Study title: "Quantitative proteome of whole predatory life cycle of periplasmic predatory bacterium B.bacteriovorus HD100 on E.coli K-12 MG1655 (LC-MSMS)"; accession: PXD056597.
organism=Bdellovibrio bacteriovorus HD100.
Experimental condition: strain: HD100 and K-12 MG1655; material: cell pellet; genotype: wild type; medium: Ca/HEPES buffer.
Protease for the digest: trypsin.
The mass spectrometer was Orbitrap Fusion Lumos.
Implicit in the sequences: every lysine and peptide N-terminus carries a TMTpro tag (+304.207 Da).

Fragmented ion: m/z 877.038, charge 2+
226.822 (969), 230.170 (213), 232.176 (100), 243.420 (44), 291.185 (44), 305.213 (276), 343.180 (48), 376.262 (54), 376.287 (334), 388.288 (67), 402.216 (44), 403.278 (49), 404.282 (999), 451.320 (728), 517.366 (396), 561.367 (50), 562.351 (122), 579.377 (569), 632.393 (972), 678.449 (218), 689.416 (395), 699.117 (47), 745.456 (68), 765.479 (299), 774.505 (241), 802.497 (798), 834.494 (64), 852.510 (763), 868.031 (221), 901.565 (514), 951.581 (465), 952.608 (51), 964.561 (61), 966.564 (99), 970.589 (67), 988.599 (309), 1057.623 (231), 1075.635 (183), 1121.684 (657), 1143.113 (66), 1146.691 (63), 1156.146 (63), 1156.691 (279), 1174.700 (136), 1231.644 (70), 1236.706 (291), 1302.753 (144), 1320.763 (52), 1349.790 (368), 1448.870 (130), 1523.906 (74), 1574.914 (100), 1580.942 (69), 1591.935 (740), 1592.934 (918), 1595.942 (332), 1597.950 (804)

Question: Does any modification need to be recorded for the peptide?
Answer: No, none to report.

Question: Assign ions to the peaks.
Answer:
- tag ion, 305.213
- a(1)+, 376.287
- b(1)+, 404.282
- y(1)+, 451.320
- b(2)+, 517.366
- y(2)-H2O+, 561.367
- y(2)-NH3+, 562.351
- y(2)+, 579.377
- b(3)+, 632.393
- y(3)+, 678.449
- b(4)+, 689.416
- y(4)+, 765.479
- a(5)+, 774.505
- b(5)+, 802.497
- y(5)-H2O+, 834.494
- y(5)+, 852.510
- prec-H2O++, 868.031
- b(6)+, 901.565
- y(6)+, 951.581
- b(7)-H2O+, 970.589
- b(7)+, 988.599
- b(8)-H2O+, 1057.623
- b(8)+, 1075.635
- y(8)+, 1121.684
- b(9)-H2O+, 1156.691
- b(9)+, 1174.700
- y(9)+, 1236.706
- b(10)+, 1302.753
- y(10)+, 1349.790

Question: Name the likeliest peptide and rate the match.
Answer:
* VLDGIVSSVQK | 99%

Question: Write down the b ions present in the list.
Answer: b1, b2, b3, b4, b5, b6, b7, b8, b9 and b10.

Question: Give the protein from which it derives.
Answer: Methyl-accepting chemotaxis protein (Bd3092, Q6MIQ9), residues 401 to 411.